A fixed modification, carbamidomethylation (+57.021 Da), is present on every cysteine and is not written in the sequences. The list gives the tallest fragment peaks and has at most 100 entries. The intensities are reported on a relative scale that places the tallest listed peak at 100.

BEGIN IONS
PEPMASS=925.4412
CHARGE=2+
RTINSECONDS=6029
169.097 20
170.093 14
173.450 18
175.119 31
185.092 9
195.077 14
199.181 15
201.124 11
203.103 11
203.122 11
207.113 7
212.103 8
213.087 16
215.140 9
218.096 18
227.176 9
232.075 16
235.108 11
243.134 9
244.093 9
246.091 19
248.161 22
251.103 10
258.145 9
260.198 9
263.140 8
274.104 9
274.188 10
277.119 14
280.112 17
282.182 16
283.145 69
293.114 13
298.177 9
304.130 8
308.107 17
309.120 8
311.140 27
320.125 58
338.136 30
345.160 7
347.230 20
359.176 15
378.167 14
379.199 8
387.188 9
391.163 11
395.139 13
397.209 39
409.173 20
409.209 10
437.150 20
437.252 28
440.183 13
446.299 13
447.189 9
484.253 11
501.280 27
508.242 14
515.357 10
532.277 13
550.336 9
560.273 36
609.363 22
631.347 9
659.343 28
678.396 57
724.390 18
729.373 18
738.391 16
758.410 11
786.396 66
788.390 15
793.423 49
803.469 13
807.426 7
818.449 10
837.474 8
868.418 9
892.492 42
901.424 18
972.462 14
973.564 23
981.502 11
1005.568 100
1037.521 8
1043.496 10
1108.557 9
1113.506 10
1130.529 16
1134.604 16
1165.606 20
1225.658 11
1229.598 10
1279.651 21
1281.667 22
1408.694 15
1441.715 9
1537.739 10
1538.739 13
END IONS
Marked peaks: [(248.161, "y2"), (282.182, "int(PAI)"), (320.125, "b3-18"), (338.136, "b3"), (347.230, "y3"), (378.167, "int(DYV)"), (391.163, "b4-18"), (395.139, "int(YAC)"), (397.209, "int(PAID)"), (409.173, "b4"), (437.150, "int(CFE)"), (446.299, "y4"), (560.273, "int(PAIDY)"), (609.363, "y5"), (659.343, "int(PAIDYV)"), (724.390, "y6"), (837.474, "y7"), (1005.568, "y9"), (1134.604, "y10"), (1281.667, "y11"), (1441.715, "y12")]
Peptide: SSYACFEPAIDYVVTK
Assignment confidence: 99%
PTMs: only the fixed ones; Monoisotopic mass: 1848.8604 Da; Error: +4.0 ppm; Explained intensity: 30%; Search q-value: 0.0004; Species: Fusobacterium nucleatum; Neutral mass: 1848.868 Da; Order not shown by the fragments: S1-Y3, P8-A9, T15-K16
Probable second peptide in the scan: FYEENCLVDQIYVR/2 at m/z 924.44, with y1 175.119, y2 274.188, b2 311.140, y3 437.252, b3 440.183, y4 550.336, y5 678.396, y6 793.423, y7 892.492, y9 1165.606, y10 1279.651, y11 1408.694, y12 1537.739

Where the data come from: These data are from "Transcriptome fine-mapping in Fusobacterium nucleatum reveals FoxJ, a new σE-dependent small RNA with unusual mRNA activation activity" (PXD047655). Species of origin: Fusobacterium nucleatum subsp. nucleatum ATCC 23726. Sample conditions: strain: ATCC 23726; material: cells; genome: NZ_CP028109.1. The peptides come from proteins digested with trypsin. For these measurements the instrument was Orbitrap Fusion and fragmentation was done by HCD.